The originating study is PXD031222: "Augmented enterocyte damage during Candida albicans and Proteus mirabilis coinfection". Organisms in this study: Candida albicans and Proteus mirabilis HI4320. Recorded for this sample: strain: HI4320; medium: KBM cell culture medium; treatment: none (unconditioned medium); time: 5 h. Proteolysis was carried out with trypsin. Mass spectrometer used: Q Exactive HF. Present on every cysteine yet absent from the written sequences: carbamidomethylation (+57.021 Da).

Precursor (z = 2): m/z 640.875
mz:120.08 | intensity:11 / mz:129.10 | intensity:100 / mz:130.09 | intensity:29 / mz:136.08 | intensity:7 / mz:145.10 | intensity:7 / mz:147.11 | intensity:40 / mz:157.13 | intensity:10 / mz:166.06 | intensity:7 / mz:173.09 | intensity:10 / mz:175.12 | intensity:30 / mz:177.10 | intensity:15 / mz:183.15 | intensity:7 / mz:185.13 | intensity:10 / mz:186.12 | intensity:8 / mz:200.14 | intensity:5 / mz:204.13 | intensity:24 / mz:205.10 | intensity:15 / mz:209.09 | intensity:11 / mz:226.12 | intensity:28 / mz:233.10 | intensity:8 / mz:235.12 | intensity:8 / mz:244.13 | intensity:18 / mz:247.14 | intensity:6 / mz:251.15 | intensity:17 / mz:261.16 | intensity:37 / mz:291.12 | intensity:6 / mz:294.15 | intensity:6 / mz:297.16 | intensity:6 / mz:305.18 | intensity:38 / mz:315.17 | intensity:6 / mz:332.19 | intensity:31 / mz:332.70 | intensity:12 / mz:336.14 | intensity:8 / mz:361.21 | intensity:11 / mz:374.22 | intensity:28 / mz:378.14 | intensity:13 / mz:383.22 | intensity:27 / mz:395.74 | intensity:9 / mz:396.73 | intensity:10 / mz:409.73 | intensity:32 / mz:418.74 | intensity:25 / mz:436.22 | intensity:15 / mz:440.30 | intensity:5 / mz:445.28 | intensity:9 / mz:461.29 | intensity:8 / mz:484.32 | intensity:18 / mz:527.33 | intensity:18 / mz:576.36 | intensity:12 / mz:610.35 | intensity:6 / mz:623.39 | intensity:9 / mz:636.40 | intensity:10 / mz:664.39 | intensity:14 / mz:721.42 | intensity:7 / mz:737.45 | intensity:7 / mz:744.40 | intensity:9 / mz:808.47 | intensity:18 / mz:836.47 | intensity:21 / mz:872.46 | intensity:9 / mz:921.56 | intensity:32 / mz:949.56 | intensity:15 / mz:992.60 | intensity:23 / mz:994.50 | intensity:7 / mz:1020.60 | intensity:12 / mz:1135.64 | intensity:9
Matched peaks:
mz,ion
129.10,y1-H2O
130.09,y1-NH3
147.11,y1
244.13,y2-NH3
261.16,y2
315.17,y3-NH3
332.19,y3
332.70,b6²⁺
374.22,b7-H2O²⁺
383.22,b7²⁺
409.73,b8-H2O²⁺
418.74,b8²⁺
440.30,b4
445.28,y4
527.33,b5
636.40,a6
664.39,b6
808.47,a8
836.47,b8
921.56,a9
949.56,b9
992.60,a10
1020.60,b10
Peptide: RLGISHTAIANK (0.99)
Molecular formula: C55H97N19O16
Calculated monoisotopic mass: 1279.7361 Da
Bonds covered: 8 of 11
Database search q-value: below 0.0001
Species: Proteus mirabilis
Stretches of unproven order: R1-I4